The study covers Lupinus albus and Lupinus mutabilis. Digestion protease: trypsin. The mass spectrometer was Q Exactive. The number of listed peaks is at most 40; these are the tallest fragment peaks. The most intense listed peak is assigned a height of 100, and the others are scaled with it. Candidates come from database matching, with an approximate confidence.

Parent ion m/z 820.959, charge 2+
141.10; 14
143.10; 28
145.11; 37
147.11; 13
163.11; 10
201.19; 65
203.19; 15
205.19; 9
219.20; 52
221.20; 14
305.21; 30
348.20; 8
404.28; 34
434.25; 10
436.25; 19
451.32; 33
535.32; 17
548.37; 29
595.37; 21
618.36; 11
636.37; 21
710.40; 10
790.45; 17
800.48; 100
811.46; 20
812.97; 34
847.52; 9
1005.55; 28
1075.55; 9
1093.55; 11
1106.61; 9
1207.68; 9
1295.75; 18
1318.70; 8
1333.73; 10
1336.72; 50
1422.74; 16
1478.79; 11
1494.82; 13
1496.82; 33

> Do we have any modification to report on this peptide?
Yes, namely an iTRAQ 8-plex tag on the N-terminus and an iTRAQ 8-plex tag on K10.

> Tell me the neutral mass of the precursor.
From (m/z − 1.00728) × 2 we get 1639.903 Da.

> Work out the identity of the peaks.
451.32 y(1) +K(+304.21)
548.37 y(2) +P
1005.55 y(7)
1106.61 y(8) +T
436.25 b(1) +(+304.21)-M
535.32 b(2) +V
636.37 b(3) +T
1093.55 b(8)
618.36 b(3)-H2O
1075.55 b(8)-H2O
305.21 intact tag

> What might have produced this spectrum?
(+304.21)-MVTPGSESPK(+304.21) (prob. 99%)

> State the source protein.
Fructose-bisphosphate aldolase (Lalb_Chr20g0112181, A0A6A5NDE1, Lupinus albus), residues 228 to 237.

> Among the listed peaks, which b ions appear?
b1, b2, b3 and b8.